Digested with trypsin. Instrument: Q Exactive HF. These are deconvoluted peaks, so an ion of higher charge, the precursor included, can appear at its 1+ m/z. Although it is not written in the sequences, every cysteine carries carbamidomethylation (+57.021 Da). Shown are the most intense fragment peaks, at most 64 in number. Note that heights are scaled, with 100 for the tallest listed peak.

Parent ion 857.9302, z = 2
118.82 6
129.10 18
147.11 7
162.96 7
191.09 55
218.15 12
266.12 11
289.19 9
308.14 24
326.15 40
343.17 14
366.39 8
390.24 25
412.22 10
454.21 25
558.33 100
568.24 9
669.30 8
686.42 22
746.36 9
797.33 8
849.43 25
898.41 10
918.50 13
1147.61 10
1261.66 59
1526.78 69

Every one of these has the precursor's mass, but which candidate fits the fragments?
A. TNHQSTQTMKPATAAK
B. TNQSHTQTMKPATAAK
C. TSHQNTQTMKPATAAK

Answer: C (TSHQNTQTMKPATAAK).

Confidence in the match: high
Peaks accounted for:
mz,ion
558.33,y6
1526.78,y14
1261.66,y12
326.15,b3
849.43,p-NH3++
390.24,y4
454.21,b4
308.14,b3-H2O
686.42,y7
129.10,y1-H2O
918.50,y9
218.15,y2
266.12,internal HQ
1147.61,y11
898.41,b8
412.22,internal PATAA
289.19,y3
568.24,b5
669.30,b6
147.11,y1